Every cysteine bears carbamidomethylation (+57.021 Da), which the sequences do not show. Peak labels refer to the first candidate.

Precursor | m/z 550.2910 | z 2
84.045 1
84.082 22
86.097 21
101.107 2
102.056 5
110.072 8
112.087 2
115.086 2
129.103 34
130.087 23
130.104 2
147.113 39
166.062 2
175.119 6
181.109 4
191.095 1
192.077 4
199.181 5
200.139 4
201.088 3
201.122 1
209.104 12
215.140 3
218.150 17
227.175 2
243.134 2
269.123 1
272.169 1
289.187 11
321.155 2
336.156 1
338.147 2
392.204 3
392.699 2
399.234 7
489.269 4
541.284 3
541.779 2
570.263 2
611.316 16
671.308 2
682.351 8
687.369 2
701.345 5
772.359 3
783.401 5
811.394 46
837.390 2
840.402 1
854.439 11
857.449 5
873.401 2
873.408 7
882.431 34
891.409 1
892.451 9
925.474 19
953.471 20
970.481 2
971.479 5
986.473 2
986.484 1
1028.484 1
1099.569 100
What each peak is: 147.113 is y1 +K; 218.150 is y2 +A; 289.187 is y3 +A; 489.269 is y5 +AE; 701.345 is y7 +PD; 857.449 is y8 +R; 986.484 is y9 +E; 243.134 is b2 +IE; 399.234 is b3 +R; 611.316 is b5 +PD; 682.351 is b6 +A; 811.394 is b7 +E; 882.431 is b8 +A; 953.471 is b9 +A; 129.103 is y1-H2O; 130.087 is y1-NH3; 200.139 is y2-H2O; 201.122 is y2-NH3; 215.140 is a2; 783.401 is a7; 854.439 is a8; 925.474 is a9; 541.284 is precursor-H2O 2+; 541.779 is precursor-NH3 2+; 1099.569 is precursor; 201.088 is int AE; 84.045 is imm(E-H2O); 84.082 is imm(K-NH3); 86.097 is imm(L/I); 101.107 is imm(K); 102.056 is imm(E); 112.087 is imm(R-NH3); 130.104 is y1-H2O M+1
Possible sequences: {"IERPDAEAAK": "99%"}
Modified residues: none
Formula: C46H78N14O17
Bond coverage: 8 of 9
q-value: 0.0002
Protein: AAA ATPase forming ring-shaped complexes (arc, A0ABY3ZAC1)
Protein positions: 415-424
Taxon: Streptomyces rimosus
Measured neutral mass: 1098.567 Da
Residues the ladder does not order: P4-D5

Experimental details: Sample from Streptomyces rimosus subsp. rimosus. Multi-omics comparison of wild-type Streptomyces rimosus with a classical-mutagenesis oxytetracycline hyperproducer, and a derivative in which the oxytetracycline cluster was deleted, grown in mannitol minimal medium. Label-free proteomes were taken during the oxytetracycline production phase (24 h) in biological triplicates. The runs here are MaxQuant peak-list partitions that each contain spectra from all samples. Sample details: material: cells. The protease here was trypsin. Mass spectrometer: Q Exactive HF. Fragments with a clear isotope pattern were recalculated as singly charged ions.